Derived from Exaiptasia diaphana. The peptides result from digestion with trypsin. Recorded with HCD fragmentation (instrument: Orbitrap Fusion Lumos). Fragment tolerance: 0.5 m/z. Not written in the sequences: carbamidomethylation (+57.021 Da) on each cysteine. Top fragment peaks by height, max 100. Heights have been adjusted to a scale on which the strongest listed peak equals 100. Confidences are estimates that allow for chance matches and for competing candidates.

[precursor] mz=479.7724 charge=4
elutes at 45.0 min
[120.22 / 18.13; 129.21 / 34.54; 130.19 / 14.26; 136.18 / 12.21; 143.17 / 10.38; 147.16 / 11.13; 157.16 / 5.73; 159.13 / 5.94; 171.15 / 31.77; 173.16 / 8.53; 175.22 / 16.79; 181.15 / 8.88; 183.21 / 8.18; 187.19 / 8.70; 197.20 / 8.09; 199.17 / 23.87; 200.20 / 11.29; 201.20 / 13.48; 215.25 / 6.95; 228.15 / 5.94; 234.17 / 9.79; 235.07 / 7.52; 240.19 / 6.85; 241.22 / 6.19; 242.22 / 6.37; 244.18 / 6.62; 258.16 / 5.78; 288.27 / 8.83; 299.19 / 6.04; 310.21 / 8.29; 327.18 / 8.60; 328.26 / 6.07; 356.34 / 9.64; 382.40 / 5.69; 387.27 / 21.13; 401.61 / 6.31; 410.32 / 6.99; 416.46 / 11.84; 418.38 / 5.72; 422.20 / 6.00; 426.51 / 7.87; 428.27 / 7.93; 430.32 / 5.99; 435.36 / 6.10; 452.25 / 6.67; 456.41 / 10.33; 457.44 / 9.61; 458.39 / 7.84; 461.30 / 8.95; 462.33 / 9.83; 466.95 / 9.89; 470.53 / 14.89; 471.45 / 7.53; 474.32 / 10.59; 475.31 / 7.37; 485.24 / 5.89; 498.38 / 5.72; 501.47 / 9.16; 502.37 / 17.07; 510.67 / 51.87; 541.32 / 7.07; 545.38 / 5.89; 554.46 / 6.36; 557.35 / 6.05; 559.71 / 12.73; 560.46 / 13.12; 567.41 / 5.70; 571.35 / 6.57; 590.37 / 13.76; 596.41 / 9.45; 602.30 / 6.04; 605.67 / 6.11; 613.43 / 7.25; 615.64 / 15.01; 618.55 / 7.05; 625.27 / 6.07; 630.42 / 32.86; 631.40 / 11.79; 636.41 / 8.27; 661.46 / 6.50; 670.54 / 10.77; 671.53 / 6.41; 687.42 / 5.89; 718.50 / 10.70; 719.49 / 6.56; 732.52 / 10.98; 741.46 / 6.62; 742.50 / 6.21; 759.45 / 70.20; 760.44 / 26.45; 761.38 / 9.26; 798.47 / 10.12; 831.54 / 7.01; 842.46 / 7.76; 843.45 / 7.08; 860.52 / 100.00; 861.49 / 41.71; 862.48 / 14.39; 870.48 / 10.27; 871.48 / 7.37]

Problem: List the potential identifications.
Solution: IKGLEEQVSTLKDQLSK (prob. 0.99)

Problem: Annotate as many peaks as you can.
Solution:
147.16 → y1
234.17 → y2
590.37 → y5
718.50 → y6
831.54 → y7
466.95 → y8^2
510.67 → y9^2
242.22 → b2
299.19 → b3
541.32 → b5
670.54 → b6
798.47 → b7
129.21 → y1-H2O
416.46 → y7^2 or y11^3
719.49 → y6+i

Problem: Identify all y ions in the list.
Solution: y1, y2, y5, y6, y7, y8 and y9.

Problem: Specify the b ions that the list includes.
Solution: b2, b3, b5, b6 and b7.

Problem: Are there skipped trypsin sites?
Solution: No cut occurred after K2 and K12, so the count is 2.